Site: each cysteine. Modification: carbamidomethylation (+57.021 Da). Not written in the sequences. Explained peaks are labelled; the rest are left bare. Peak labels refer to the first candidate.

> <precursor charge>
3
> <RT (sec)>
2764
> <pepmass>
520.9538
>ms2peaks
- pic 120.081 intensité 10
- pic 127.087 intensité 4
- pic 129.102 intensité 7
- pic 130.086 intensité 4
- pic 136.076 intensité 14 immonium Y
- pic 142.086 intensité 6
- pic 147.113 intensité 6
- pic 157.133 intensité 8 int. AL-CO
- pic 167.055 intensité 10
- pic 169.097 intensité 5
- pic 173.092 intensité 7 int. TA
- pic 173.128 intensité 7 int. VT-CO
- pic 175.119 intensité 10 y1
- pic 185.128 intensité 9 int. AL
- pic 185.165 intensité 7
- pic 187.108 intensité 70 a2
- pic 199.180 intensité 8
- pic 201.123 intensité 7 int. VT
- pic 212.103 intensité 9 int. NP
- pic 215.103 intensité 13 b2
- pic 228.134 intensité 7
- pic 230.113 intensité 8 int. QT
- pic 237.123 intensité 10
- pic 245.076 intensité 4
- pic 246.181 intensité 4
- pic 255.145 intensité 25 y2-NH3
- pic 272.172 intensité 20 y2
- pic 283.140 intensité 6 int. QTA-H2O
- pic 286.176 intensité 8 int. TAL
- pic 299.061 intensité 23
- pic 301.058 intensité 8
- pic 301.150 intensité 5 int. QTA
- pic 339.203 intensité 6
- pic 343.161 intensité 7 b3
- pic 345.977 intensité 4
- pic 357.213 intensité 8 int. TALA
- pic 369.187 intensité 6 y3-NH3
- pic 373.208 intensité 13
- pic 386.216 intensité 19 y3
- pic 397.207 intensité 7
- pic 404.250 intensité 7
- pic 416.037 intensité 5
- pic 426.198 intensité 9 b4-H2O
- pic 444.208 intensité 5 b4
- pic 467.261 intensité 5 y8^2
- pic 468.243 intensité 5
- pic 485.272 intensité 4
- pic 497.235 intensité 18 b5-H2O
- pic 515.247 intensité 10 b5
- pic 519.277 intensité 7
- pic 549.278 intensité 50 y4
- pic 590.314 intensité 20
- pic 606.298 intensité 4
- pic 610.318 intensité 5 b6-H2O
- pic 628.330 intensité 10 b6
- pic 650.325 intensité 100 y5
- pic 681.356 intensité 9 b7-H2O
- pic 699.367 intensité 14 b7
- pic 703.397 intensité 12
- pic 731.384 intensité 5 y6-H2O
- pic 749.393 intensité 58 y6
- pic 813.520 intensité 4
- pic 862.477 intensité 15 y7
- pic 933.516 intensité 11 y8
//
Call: DVQTALAIVTYNPR [firm]
Modifications: none
Theoretical neutral mass: 1559.8308 Da
Error: +5.6 ppm
Backbone bonds with an ion: 12 of 13
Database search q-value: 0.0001
Species: Roseburia intestinalis
Stretches of unproven order: D1-V2
Likely interfering peptide: LNSAIDELLADGTVK (3+), giving 147.113 [y1], 228.134 [b2], 246.181 [y2], 404.250 [y4], 519.277 [y5], 590.314 [y6], 703.397 [y7]

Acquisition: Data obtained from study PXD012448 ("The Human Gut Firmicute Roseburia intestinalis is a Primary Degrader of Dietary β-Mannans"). Species sampled: Roseburia intestinalis L1-82. Protein cleavage by trypsin. Instrument used: Q Exactive. Fragmentation used: HCD.